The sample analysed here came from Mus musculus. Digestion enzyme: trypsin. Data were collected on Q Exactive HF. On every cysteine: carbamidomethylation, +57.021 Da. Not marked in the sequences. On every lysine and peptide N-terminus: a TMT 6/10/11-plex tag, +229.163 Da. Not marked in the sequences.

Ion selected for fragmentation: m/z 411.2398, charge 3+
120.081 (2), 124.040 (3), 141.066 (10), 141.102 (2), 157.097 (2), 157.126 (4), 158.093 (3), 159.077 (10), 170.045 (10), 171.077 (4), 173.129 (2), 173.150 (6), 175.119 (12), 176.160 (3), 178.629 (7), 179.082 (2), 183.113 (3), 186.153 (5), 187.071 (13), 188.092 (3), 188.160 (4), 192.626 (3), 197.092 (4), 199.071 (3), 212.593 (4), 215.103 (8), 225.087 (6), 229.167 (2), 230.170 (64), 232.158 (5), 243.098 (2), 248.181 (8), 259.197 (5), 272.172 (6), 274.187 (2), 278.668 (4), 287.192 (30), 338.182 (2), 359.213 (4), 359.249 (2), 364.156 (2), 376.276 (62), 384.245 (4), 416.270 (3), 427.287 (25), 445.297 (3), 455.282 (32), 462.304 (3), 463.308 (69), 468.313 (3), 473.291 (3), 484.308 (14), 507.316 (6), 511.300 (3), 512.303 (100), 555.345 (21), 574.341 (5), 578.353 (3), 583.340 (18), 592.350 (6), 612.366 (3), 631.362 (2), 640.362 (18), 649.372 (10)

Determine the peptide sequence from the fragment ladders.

Neutral precursor mass: 1230.698 Da, from m/z 411.2398 at charge 3+.

y ladder, starting at 19.018 for water plus a proton, read from the C-terminus:
y1 376.276: +357.258 = K(+229.16)
y2 463.308: +87.032 = S
y3 592.350: +129.042 = E
y4 649.372: +57.022 = G
From the end of the y ladder to the whole peptide (MH+): 582.33 = an unread stretch

From the N-terminus, the b series, with one proton (1.007) as its origin:
b1 287.192: +286.185 = G with the terminal +229.16
b2 384.245: +97.053 = P
b3 455.282: +71.037 = A
b4 512.303: +57.021 = G
b5 583.340: +71.037 = A
b6 640.362: +57.022 = G
What is left from the last b ion to MH+ less water: 573.33 = an unread stretch

The matched sequence, GPAGAGESK, has a theoretical mass of 1230.697 Da.

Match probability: 0.99
Peak assignments: [(376.28, "y1"), (463.31, "y2"), (232.16, "y2^2"), (592.35, "y3"), (649.37, "y4"), (287.19, "b1"), (384.25, "b2"), (455.28, "b3"), (512.30, "b4"), (583.34, "b5"), (640.36, "b6"), (359.25, "y1-NH3"), (445.30, "y2-H2O"), (574.34, "y3-H2O"), (631.36, "y4-H2O"), (259.20, "a1"), (427.29, "a3"), (484.31, "a4"), (555.35, "a5"), (612.37, "a6"), (159.08, "internal GE-CO"), (187.07, "internal GE"), (230.17, "intact tag")]